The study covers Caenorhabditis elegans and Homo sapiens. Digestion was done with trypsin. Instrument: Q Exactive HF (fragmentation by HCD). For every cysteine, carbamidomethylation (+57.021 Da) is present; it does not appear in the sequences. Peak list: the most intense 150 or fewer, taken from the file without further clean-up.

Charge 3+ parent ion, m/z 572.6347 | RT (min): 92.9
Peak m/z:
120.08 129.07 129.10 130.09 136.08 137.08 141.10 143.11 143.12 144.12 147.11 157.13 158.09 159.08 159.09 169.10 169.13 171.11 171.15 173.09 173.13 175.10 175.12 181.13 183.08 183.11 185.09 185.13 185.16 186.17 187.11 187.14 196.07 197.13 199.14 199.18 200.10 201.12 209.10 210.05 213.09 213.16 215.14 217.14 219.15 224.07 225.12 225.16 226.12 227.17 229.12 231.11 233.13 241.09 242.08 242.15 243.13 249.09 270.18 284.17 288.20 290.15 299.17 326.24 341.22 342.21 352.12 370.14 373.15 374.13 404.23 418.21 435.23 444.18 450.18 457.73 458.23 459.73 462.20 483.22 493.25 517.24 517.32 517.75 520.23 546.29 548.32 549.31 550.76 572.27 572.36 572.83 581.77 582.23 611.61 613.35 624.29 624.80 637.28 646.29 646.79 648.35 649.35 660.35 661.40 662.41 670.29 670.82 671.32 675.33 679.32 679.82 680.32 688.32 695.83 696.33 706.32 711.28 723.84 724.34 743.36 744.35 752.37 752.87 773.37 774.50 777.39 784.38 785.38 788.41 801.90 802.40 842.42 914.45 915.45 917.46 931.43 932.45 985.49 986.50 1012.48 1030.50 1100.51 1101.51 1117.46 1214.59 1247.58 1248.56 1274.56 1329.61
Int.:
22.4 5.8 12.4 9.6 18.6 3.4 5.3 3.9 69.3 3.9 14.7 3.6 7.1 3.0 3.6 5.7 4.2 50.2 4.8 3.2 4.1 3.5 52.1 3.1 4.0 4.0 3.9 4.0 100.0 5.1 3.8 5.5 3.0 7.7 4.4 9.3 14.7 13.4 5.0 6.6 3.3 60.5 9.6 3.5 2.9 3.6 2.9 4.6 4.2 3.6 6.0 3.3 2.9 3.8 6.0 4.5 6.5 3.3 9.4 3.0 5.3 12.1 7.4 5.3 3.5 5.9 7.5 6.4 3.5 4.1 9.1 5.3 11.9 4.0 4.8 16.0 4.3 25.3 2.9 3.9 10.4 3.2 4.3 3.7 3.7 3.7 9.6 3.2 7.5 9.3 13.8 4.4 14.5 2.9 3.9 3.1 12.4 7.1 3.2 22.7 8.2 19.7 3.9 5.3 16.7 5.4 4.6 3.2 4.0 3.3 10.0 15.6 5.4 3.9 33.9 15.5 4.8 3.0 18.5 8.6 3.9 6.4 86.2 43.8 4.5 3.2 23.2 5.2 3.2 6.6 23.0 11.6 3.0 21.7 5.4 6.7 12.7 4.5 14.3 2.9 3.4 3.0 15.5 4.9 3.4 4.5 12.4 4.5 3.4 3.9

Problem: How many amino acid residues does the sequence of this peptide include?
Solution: Peptide length = 14 residues.

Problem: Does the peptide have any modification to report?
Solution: No, there is none to report.

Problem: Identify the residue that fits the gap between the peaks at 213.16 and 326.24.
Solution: The spacing of 113.08 matches leucine or isoleucine (L/I), whose residue mass is 113.08.

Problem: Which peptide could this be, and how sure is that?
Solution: IVLVEEDLERTEDR (confident)

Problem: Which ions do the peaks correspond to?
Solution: 175.12 -> y1, 290.15 -> y2, 520.23 -> y4, 459.73 -> y7^2+, 581.77 -> y9^2+, 646.29 -> y10^2+, 695.83 -> y11^2+, 752.37 -> y12^2+, 801.90 -> y13^2+, 213.16 -> b2, 326.24 -> b3, 158.09 -> y1-NH3, 1274.56 -> y10-NH3, 637.28 -> y10-H2O^2+, 743.36 -> y12-H2O^2+, 185.16 -> a2, 342.21 -> internal LVE, 186.17 -> a2 M+1, 646.79 -> y10^2+ M+1, 696.33 -> y11^2+ M+1, 752.87 -> y12^2+ M+1
Further peaks fit a co-eluting peptide: AVVAQFDAHEMITQR, 3+, precursor 572.62. Ions: 171.11 -> b2, 270.18 -> b3, 341.22 -> b4, 404.23 -> y3, 648.35 -> y5, 777.39 -> y6, 914.45 -> y7, 985.49 -> y8, 1100.51 -> y9, 1247.58 -> y10